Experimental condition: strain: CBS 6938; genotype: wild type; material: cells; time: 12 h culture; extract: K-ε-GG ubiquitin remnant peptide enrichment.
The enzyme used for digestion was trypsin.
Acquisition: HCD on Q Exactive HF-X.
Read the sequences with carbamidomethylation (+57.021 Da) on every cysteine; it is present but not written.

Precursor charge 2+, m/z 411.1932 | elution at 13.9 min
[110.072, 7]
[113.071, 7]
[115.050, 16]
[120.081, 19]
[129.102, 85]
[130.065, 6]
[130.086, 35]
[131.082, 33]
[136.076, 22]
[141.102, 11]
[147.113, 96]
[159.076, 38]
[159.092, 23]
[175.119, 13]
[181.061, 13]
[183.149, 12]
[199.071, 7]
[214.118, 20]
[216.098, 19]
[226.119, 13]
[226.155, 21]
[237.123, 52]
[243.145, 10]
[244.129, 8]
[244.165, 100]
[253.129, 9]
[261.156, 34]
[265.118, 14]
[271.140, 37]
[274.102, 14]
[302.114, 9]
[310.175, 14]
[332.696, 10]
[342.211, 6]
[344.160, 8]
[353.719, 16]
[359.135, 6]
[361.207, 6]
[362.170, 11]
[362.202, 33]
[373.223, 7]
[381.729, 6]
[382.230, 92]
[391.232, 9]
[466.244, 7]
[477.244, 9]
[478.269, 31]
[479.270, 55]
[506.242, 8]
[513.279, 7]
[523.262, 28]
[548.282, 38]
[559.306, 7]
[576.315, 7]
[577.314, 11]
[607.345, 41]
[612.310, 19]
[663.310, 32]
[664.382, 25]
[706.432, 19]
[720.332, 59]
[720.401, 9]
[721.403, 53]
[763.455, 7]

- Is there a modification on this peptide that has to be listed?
  No reportable modification.

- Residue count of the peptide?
  Residues: 7.

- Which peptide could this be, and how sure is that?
  TGDWTNK
Posterior probability: 99%

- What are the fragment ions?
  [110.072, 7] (unassigned)
[113.071, 7] (unassigned)
[115.050, 16] (unassigned)
[120.081, 19] (unassigned)
[129.102, 85] (y_1-H2O)
[130.065, 6] (unassigned)
[130.086, 35] (y_1-NH3)
[131.082, 33] (a_2)
[136.076, 22] (unassigned)
[141.102, 11] (unassigned)
[147.113, 96] (y_1)
[159.076, 38] (b_2)
[159.092, 23] (immonium W)
[175.119, 13] (unassigned)
[181.061, 13] (unassigned)
[183.149, 12] (unassigned)
[199.071, 7] (unassigned)
[214.118, 20] (unassigned)
[216.098, 19] (unassigned)
[226.119, 13] (unassigned)
[226.155, 21] (unassigned)
[237.123, 52] (unassigned)
[243.145, 10] (y_2-H2O)
[244.129, 8] (y_2-NH3)
[244.165, 100] (unassigned)
[253.129, 9] (unassigned)
[261.156, 34] (y_2)
[265.118, 14] (unassigned)
[271.140, 37] (unassigned)
[274.102, 14] (b_3)
[302.114, 9] (unassigned)
[310.175, 14] (unassigned)
[332.696, 10] (unassigned)
[342.211, 6] (unassigned)
[344.160, 8] (unassigned)
[353.719, 16] (unassigned)
[359.135, 6] (int. GDW)
[361.207, 6] (unassigned)
[362.170, 11] (unassigned)
[362.202, 33] (y_3)
[373.223, 7] (unassigned)
[381.729, 6] (unassigned)
[382.230, 92] (unassigned)
[391.232, 9] (unassigned)
[466.244, 7] (unassigned)
[477.244, 9] (unassigned)
[478.269, 31] (unassigned)
[479.270, 55] (unassigned)
[506.242, 8] (unassigned)
[513.279, 7] (unassigned)
[523.262, 28] (unassigned)
[548.282, 38] (y_4)
[559.306, 7] (unassigned)
[576.315, 7] (unassigned)
[577.314, 11] (unassigned)
[607.345, 41] (unassigned)
[612.310, 19] (unassigned)
[663.310, 32] (y_5)
[664.382, 25] (unassigned)
[706.432, 19] (unassigned)
[720.332, 59] (y_6)
[720.401, 9] (unassigned)
[721.403, 53] (unassigned)
[763.455, 7] (unassigned)